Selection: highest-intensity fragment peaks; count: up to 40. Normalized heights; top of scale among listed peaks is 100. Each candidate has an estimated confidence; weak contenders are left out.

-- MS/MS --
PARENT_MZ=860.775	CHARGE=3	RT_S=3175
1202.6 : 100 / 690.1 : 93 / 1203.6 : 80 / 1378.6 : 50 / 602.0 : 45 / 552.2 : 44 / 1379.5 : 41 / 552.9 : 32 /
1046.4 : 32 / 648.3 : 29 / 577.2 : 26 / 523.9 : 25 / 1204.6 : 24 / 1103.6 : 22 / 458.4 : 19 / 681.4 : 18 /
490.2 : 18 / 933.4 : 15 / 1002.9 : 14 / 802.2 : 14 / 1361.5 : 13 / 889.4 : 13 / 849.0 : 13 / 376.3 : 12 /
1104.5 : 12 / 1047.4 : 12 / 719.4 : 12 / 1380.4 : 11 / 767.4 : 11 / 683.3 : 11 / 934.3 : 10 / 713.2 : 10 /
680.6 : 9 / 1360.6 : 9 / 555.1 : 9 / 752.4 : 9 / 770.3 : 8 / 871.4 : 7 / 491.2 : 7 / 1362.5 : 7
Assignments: 376.3 -> y1; 490.2 -> y2; 491.2 -> y2 isotope; 523.9 -> b8++; 552.2 -> b9++; 577.2 -> y3; 602.0 -> b10++; 648.3 -> y4; 683.3 -> b5; 690.1 -> y12++; 719.4 -> y5; 752.4 -> b6-H2O; 770.3 -> b6; 933.4 -> b7; 934.3 -> b7 isotope; 1002.9 -> b19++; 1046.4 -> b8 or b20++; 1103.6 -> b9; 1104.5 -> b9 isotope; 1202.6 -> b10; 1203.6 -> b10 isotope; 1360.6 -> y12-H2O; 1361.5 -> y12-NH3; 1362.5 -> y12-NH3 isotope; 1378.6 -> y12; 1379.5 -> y12 isotope
Shortlist:
#1 [+229.1629]-DPLGASYLGVPSDADSSAASNK[+229.1629]	very strong
Calculated mass: 2579.3121 Da | Explained intensity: 79% | Bonds covered: 11 of 21 | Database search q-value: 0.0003 | Measured neutral mass: 2579.303 Da | Order not fixed by the main ion series: D1-A5, P11-S17

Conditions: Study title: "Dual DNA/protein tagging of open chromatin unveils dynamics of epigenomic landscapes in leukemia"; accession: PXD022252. The sample under study is from Homo sapiens. Sample details: material: nuclear lysate; extract: streptavidin enrichment of biotin-tagged chromatin proteins. Protease used: trypsin. Data were collected with CID fragmentation on LTQ Orbitrap. Fragment masses are of low resolution, good to about 0.5 m/z.